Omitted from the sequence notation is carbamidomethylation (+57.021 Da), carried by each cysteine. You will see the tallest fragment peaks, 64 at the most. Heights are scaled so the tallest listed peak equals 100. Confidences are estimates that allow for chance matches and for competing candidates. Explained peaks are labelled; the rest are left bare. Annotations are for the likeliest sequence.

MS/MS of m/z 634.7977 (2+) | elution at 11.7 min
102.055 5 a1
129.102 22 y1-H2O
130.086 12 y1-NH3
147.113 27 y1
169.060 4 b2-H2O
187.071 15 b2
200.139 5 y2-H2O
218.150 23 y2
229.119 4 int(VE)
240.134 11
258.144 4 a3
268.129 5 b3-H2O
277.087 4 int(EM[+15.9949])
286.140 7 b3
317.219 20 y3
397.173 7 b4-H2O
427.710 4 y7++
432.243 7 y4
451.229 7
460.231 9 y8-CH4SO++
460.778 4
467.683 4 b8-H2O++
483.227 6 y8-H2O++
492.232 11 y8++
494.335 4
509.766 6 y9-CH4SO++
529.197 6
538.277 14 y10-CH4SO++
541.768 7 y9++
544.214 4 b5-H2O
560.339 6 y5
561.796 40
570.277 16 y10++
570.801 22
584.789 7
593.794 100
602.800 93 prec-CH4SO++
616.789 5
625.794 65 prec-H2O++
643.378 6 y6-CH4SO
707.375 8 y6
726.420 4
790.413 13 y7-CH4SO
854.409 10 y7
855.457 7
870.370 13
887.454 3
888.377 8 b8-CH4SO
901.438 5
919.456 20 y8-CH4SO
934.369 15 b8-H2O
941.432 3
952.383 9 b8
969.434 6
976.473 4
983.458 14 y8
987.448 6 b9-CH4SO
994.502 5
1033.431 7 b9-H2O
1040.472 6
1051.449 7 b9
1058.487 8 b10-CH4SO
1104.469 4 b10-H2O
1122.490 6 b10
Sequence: EGVEM[+15.9949]M[+15.9949]KDVAK
Posterior probability: 99%
Formula: C51H89N13O20S2
Monoisotopic mass: 1267.5788 Da
Mass error: +1.6 ppm
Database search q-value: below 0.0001
Measured neutral mass: 1267.581 Da
Residues whose order the peaks leave open: none

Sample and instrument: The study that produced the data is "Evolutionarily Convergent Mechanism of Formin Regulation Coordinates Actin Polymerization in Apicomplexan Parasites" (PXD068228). Biological source: Toxoplasma gondii ME49. Cleaved with trypsin. Spectra were acquired on Orbitrap Eclipse.